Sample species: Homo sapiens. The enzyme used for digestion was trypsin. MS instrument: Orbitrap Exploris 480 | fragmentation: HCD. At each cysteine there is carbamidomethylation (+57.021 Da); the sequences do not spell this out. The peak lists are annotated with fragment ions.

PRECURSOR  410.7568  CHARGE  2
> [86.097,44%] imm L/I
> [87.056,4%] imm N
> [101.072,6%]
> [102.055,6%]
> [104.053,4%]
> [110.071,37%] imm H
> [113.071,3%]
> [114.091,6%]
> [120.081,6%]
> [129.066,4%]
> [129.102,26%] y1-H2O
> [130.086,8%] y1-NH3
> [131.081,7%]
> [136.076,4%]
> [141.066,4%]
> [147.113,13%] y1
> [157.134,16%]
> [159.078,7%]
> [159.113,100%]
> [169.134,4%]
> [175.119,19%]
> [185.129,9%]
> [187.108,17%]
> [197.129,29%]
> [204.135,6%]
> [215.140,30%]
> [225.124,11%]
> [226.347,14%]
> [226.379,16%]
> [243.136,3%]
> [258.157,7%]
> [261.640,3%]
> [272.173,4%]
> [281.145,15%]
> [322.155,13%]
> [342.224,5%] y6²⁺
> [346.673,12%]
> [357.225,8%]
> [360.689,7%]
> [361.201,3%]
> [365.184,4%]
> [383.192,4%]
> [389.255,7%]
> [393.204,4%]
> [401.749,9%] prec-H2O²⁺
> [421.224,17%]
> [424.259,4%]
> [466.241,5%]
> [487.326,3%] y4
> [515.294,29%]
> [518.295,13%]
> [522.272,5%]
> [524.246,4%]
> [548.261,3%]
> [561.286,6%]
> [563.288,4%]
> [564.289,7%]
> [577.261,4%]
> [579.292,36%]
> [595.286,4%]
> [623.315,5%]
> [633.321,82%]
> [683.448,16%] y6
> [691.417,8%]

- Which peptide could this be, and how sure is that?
  HPVLNLK
Confidence: high, 90%

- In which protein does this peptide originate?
  Centrosomal protein of 89 kDa (CEP89, Q96ST8), residues 202 to 208.

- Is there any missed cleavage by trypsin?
  Zero.